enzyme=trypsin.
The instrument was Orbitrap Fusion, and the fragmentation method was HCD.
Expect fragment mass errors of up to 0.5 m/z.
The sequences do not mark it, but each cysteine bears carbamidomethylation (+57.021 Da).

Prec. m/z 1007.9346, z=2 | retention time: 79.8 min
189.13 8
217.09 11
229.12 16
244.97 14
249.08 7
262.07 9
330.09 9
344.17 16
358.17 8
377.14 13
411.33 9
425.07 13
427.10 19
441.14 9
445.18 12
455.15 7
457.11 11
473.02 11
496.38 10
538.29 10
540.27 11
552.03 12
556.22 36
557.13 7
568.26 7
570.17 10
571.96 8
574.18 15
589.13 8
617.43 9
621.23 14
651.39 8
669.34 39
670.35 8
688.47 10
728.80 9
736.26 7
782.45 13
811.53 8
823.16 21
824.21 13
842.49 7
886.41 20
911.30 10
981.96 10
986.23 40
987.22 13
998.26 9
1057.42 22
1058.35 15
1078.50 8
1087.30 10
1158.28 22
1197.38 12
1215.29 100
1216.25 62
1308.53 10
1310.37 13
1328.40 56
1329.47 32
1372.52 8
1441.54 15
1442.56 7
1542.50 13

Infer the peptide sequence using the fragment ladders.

The precursor has m/z 1007.9346 and charge 2+, which gives a neutral mass of 2013.855 Da.

Series: y; read from: C-terminus; start: water plus a proton (19.018):
y2 262.07: +243.05 = possibly D + K/Q, or E + N, or G + W, or R + S
y3 377.14: +115.07 = D
y5 621.23: +244.09 = possibly D + E, or F + P, or L/I + M, or M(+15.99) + P
y6 736.26: +115.03 = D
y7 823.16: +86.90 = S
y8 986.23: +163.07 = Y
y9 1057.42: +71.19 = A
y10 1158.28: +100.86 = T
y11 1215.29: +57.01 = G
y12 1328.40: +113.11 = L/I
y13 1441.54: +113.14 = L/I
y14 1542.50: +100.96 = T
The last y ion falls 472.36 short of MH+, which corresponds to a gap, not read here

b series, read from the N-terminus, beginning at a proton (1.007):
b2 244.97: +243.96 = possibly D + E, or F + P, or L/I + M, or M(+15.99) + P
b3 344.17: +99.20 = V
b4 473.02: +128.85 = E
b5 574.18: +101.16 = T

Together the steps give <243.96>VETLLGTAYSD<244.09>D<243.05>, with each open stretch written as its mass. Mass does not tell L from I, so L stands for either.

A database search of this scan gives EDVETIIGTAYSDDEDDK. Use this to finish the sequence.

243.96: ED, 244.070 by calculation
244.09: DE, 244.070 by calculation
243.05: DK, 243.122 by calculation
The peptide's calculated mass is 2013.854 Da.

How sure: 99%
Interpreted peaks: 262.07 (y2+), 377.14 (y3+), 621.23 (y5+), 736.26 (y6+), 823.16 (y7+), 986.23 (y8+), 1057.42 (y9+), 1158.28 (y10+), 1215.29 (y11+), 1328.40 (y12+), 1441.54 (y13+), 1542.50 (y14+), 244.97 (b2+), 344.17 (b3+), 473.02 (b4+), 574.18 (b5+), 1197.38 (y11-H2O+), 1310.37 (y12-H2O+), 455.15 (b4-H2O+), 556.22 (b5-H2O+), 669.34 (b6-H2O+), 782.45 (b7-H2O+), 217.09 (a2+), 445.18 (a4+), 557.13 (b5-H2O+ iso1), 670.35 (b6-H2O+ iso1), 824.21 (y7+ iso1), 987.22 (y8+ iso1), 1058.35 (y9+ iso1), 1216.25 (y11+ iso1), 1329.47 (y12+ iso1), 1442.56 (y13+ iso1)